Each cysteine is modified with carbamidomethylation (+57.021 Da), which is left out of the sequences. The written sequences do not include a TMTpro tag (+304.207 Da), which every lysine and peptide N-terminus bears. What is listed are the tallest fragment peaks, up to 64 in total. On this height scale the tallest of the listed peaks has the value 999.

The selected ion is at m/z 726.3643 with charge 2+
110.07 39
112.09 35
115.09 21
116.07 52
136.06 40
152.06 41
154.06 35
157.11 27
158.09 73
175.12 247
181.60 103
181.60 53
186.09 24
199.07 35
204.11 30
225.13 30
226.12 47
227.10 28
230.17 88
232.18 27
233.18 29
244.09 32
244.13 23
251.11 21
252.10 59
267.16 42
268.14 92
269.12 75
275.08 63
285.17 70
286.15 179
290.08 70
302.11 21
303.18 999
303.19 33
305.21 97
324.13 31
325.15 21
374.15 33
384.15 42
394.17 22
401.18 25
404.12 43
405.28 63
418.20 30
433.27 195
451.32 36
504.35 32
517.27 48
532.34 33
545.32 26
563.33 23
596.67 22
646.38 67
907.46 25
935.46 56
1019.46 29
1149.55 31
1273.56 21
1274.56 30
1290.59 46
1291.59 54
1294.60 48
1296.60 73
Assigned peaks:
175.12  y1
303.18  y2
418.20  y3
517.27  y4
1019.46  y8
433.27  b1
532.34  b2
646.38  b3
935.46  b5
1149.55  b7
157.11  y1-H2O
158.09  y1-NH3
285.17  y2-H2O
286.15  y2-NH3
401.18  y3-NH3
405.28  a1
504.35  a2
907.46  a5
244.09  DQ internal
275.08  NC internal
290.08  CE internal
374.15  VNC internal
404.12  NCE internal
112.09  imm(R-NH3)
305.21  intact tag
Likeliest peptide: QVNCEVDQR, firm, 99%
Mods: only the fixed ones
Elemental formula: C52[13C]7H99N17[15N]2O21S
Monoisotopic mass: 1450.7159 Da
Mass error: -1.3 ppm
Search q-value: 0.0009
Neutral mass: 1450.714 Da

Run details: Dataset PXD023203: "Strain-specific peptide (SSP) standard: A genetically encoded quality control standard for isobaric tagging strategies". Material from Mus musculus was analysed. Digest: trypsin. Mass spectrometer: Orbitrap Eclipse. Fragmentation method: HCD.